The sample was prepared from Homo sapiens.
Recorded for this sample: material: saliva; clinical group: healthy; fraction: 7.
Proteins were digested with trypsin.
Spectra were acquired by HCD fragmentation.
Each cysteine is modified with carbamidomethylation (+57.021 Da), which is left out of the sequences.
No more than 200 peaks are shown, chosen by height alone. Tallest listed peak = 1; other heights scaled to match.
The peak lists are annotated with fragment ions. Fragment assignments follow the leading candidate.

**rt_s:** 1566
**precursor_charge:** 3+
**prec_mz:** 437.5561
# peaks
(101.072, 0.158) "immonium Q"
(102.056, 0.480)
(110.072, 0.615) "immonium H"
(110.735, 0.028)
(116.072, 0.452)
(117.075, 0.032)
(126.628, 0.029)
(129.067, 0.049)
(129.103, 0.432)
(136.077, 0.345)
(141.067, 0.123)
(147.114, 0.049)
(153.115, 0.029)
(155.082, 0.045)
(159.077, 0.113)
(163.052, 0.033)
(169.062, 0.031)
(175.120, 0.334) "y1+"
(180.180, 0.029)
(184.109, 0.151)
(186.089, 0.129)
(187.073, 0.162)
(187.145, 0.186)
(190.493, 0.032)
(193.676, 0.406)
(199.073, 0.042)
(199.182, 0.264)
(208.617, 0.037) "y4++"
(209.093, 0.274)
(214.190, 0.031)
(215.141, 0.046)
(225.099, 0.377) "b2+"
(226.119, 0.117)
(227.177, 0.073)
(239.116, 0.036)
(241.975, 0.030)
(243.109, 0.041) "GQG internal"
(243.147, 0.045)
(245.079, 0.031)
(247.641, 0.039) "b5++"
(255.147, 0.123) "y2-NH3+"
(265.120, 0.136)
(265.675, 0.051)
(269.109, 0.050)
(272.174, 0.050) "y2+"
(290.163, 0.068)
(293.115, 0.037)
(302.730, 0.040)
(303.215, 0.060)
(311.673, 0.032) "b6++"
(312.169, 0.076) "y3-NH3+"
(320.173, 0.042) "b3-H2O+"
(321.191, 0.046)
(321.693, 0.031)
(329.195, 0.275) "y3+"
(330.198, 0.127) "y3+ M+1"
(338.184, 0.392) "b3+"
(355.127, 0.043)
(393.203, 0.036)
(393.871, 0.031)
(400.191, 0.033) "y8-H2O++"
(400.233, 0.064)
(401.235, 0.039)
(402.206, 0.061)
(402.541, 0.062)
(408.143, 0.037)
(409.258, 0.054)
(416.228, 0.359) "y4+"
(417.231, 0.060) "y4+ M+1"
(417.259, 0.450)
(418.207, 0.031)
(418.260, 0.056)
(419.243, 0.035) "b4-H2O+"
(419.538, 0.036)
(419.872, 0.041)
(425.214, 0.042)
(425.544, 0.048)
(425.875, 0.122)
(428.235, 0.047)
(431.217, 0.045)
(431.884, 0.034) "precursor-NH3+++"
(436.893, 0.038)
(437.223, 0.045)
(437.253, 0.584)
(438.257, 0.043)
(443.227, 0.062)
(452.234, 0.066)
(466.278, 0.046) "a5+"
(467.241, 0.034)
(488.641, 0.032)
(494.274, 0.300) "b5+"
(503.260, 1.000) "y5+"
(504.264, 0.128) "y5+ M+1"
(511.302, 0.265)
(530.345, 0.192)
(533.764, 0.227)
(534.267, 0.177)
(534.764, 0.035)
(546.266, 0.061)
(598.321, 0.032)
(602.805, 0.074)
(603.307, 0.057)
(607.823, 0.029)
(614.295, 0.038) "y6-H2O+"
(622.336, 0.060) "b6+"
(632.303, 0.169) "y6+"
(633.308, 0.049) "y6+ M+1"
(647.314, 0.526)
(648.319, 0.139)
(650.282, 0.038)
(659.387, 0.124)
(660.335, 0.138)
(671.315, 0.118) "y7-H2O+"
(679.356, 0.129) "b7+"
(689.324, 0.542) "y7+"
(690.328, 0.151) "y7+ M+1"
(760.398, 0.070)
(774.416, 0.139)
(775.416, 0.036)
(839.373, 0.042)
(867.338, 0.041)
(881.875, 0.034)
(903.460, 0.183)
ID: HSLVGQGQ[Deamidated]SSGPR
Probability: 0.99
Lower-ranked matches: none
Molecular formula: C53H87N19O20 | Precursor error: +6.9 ppm | Source protein: Filaggrin (FLG, P20930) | Position in protein: 2222-2234